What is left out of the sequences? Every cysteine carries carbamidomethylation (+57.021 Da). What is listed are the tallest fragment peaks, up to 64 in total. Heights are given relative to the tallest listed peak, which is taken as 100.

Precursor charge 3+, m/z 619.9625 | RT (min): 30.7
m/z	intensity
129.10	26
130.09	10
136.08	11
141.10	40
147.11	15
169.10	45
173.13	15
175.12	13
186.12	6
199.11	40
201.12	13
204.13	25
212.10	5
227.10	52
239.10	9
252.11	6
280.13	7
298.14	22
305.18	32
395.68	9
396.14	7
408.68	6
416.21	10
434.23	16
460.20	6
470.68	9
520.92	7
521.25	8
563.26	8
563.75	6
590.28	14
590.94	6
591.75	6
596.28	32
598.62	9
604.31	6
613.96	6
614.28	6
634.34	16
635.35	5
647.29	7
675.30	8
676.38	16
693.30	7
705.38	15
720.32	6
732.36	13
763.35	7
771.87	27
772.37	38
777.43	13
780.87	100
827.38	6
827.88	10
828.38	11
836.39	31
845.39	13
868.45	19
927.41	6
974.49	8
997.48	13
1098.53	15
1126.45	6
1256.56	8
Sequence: APEPNNHTEYASIETGK
Conf.: 0.99
Chemical formula: C79H120N22O30
Calculated monoisotopic mass: 1856.8541 Da
Matched intensity: 80%
Cleavages seen: 13 of 16
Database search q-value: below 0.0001
Peaks accounted for:
mz,ion
129.10,y1-H2O
130.09,y1-NH3
136.08,immonium Y
141.10,a2
147.11,y1
169.10,b2
173.13,int SI-CO
186.12,y2-H2O
199.11,int PE-CO
201.12,int SI
204.13,y2
212.10,int PN
227.10,int PE
252.11,int NH
280.13,b3-H2O
298.14,b3
305.18,y3
416.21,y4-H2O
434.23,y4
520.92,y14^3+
521.25,y14^3+ M+1
596.28,y16^3+
613.96,precursor-H2O^3+
614.28,precursor-NH3^3+
634.34,y6
647.29,b12-H2O^2+
693.30,int PNNHTE
705.38,y7
732.36,y13^2+
771.87,y14-H2O^2+
772.37,y14-NH3^2+
780.87,y14^2+
827.88,b15^2+
828.38,b15^2+ M+1
836.39,y15-H2O^2+
845.39,y15^2+
868.45,y8
997.48,y9
1098.53,y10

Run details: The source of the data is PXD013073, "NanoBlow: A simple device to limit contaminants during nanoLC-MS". The sample originates from Mus musculus. Sample details: material: brain tryptic digest; dose: 100 ng peptide injected. Digested with trypsin. The instrument in this experiment was Q Exactive; ions were fragmented by HCD.